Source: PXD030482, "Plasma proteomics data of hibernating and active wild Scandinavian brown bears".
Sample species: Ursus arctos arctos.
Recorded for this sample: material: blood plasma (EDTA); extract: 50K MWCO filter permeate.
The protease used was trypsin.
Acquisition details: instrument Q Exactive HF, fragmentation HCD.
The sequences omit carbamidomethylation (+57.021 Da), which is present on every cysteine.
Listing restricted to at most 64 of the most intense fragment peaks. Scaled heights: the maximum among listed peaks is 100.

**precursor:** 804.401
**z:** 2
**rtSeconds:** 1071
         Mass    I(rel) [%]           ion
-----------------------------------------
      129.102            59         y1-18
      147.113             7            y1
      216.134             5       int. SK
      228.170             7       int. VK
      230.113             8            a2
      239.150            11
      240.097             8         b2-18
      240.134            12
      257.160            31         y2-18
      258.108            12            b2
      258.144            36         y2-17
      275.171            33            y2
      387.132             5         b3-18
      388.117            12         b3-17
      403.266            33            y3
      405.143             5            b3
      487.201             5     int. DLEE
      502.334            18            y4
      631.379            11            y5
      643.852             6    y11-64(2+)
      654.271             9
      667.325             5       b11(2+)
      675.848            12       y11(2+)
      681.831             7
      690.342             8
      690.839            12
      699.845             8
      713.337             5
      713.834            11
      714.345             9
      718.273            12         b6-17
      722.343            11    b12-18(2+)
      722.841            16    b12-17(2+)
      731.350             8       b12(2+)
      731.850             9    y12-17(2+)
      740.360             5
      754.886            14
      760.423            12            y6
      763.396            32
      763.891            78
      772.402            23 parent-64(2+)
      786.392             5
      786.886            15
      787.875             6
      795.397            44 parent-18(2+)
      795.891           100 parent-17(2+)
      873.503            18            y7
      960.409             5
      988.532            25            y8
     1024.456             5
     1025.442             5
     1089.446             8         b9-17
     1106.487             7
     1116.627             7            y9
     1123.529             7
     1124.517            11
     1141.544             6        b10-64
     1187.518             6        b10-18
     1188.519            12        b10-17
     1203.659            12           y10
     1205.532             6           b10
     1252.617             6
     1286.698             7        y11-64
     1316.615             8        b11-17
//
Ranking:
  QEM[Oxidation]SKDLEEVKQK [very high, 99%]
Elemental formula: C66H114N18O26S | Calculated mass: 1606.7872 Da | Intensity explained: 69% | Cleavages seen: 11 of 12 | Neutral mass: 1606.787 Da | Stretches of unproven order: Q1-E2